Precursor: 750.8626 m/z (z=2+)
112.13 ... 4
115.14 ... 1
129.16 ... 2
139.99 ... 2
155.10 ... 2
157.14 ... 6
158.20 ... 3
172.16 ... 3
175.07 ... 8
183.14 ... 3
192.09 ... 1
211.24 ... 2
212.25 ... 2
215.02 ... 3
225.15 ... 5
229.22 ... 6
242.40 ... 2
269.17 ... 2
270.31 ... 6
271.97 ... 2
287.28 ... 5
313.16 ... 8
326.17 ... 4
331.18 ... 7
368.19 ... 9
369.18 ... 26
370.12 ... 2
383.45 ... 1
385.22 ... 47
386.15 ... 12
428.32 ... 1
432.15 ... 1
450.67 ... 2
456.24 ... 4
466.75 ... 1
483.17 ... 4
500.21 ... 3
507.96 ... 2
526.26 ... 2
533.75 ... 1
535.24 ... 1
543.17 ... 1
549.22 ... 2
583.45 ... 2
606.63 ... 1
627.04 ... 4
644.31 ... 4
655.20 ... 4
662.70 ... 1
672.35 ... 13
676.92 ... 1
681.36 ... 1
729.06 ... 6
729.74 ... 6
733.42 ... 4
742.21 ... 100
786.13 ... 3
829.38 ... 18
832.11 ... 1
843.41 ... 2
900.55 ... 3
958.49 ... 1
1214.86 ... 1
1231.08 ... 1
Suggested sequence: RLDASEGGGGTNPGGR (confident)
Modifications: none
Mass error: +2.0 ppm
Share of listed intensity explained: 67%
Bond coverage: 8 of 15
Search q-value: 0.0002
Fragment annotation: y1 = 175.07, y5 = 500.21, y10 = 829.38, b2 = 270.31, b3 = 385.22, b4 = 456.24, b6 = 672.35, b9 = 843.41, b10 = 900.55, b10²⁺ = 450.67, y1-H2O = 157.14, y2-NH3 = 215.02, y4-NH3 = 369.18, y5-NH3 = 483.17, b5-NH3 = 526.26, a1 = 129.16, a6 = 644.31, b3-NH3 or y4-H2O = 368.19, p-H2O²⁺ = 742.21, y4-NH3 M+1 = 370.12

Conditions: Protease used: trypsin. Mass spectrometer: Orbitrap Fusion Lumos. The fragment scans are low resolution (about ±0.5 m/z).